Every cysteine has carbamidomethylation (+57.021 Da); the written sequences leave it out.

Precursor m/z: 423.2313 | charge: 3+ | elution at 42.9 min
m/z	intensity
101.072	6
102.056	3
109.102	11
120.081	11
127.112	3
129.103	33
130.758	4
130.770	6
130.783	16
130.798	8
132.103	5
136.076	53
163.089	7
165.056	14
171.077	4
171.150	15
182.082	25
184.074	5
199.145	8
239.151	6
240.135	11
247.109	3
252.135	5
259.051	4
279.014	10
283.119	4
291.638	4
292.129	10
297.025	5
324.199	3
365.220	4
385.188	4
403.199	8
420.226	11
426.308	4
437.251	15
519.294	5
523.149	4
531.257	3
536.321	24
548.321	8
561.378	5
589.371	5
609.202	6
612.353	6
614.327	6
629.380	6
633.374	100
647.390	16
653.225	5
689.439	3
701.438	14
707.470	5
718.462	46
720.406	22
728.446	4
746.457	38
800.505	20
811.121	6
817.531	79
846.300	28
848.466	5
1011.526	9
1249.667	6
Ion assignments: {"182.082": "y1", "437.251": "y3", "536.321": "y4", "633.374": "y5", "720.406": "y6", "848.466": "y7", "1011.526": "y8", "420.226": "b3", "519.294": "y4-NH3", "239.151": "b2-H2O", "240.135": "b2-NH3", "403.199": "b3-NH3", "531.257": "b4-NH3", "101.072": "a1", "136.076": "imm(Y)"}
Ranking:
* QKYQSPVRVY (prob. 99%)
Formula: C58H90N16O16; Precursor mass error: -0.0 ppm; Share of listed intensity explained: 36%; Protein match: SEC14-like protein 1 (SEC14L1, Q92503); Protein's organism: Homo sapiens; Observed mass: 1266.672 Da; Order not fixed by the main ion series: Q1-K2, R8-V9

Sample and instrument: The sample comes from Homo sapiens. No protease step here; the peptides were measured undigested. Spectra were acquired on Q Exactive HF.